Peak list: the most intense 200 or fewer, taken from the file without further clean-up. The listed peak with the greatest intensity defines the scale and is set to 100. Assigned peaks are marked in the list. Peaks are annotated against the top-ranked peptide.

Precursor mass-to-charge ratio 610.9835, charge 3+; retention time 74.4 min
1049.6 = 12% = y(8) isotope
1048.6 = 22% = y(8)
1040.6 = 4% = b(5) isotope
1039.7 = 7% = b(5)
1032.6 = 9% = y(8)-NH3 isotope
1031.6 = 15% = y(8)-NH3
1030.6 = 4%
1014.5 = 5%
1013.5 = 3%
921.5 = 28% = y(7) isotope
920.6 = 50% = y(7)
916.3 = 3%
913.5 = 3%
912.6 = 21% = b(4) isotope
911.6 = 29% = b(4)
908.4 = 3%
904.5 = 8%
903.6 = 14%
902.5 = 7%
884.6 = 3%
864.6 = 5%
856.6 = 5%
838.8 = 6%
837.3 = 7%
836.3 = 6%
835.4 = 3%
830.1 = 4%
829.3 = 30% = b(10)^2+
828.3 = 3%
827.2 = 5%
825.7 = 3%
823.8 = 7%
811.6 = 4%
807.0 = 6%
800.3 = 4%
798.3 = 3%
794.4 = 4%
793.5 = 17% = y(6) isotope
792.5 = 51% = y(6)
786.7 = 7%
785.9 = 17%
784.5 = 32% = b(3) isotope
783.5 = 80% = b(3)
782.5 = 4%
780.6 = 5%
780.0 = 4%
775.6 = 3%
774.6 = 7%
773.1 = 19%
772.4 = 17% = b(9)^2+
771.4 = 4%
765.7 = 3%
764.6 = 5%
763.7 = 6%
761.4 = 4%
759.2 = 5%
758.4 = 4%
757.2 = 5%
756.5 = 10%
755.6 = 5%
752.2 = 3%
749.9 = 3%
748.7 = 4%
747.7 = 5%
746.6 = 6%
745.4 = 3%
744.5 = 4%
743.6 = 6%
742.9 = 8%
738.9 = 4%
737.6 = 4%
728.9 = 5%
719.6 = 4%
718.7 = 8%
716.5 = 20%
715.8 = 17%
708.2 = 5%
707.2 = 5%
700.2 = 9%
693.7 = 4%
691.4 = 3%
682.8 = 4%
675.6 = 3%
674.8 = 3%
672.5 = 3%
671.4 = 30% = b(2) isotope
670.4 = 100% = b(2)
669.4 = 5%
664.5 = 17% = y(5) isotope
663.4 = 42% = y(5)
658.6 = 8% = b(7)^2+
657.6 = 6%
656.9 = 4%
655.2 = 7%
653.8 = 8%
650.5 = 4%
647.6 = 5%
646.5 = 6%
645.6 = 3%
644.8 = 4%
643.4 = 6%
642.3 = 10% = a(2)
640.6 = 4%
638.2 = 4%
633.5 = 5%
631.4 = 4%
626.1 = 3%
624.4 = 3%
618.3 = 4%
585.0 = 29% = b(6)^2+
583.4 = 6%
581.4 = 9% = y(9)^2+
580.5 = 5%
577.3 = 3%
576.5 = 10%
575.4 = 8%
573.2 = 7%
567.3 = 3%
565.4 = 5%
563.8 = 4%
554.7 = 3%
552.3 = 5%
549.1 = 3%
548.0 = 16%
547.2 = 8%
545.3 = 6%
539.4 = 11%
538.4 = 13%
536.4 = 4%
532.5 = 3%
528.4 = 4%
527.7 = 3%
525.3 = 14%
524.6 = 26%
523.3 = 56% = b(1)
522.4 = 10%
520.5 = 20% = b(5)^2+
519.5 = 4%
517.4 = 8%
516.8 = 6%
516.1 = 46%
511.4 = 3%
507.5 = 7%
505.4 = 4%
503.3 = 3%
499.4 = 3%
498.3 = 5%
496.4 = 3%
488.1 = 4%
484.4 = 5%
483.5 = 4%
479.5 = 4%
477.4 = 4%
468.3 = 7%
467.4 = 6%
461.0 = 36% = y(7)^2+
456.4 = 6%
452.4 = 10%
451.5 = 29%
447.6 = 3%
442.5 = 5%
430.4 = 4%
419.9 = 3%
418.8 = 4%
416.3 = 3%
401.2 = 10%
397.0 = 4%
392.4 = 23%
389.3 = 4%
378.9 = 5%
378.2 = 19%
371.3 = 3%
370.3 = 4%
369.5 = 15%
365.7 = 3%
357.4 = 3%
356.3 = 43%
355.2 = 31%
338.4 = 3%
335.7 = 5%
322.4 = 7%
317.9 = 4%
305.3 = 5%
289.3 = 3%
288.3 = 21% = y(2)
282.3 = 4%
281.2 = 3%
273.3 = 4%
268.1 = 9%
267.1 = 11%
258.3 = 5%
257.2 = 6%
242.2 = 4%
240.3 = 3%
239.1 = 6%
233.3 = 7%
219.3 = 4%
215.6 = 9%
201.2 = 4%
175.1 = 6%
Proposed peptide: (itraq8)-W(diox)FIQQEM(ox)DLLR, high
Modified residues: an iTRAQ 8-plex tag on the N-terminus, dioxidation on W1 and oxidation on M7; Monoisotopic mass: 1829.9289 Da; Precursor mass error: -0.1 ppm; Explained intensity: 42%; Bonds covered: 9 of 10; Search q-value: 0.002; Measured neutral mass: 1829.929 Da; Residues whose order the peaks leave open: D8-L9

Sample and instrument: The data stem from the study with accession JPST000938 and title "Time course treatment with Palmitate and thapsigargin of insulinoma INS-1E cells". In terms of species, the sample is from Rattus rattus. Sample details: material: INS-1E insulinoma cells; strain: INS-1E. Protease used: trypsin. The fragmentation method was CID, and the measurements were made on LTQ Orbitrap Velos. Fragment m/z values are accurate only to about 0.5.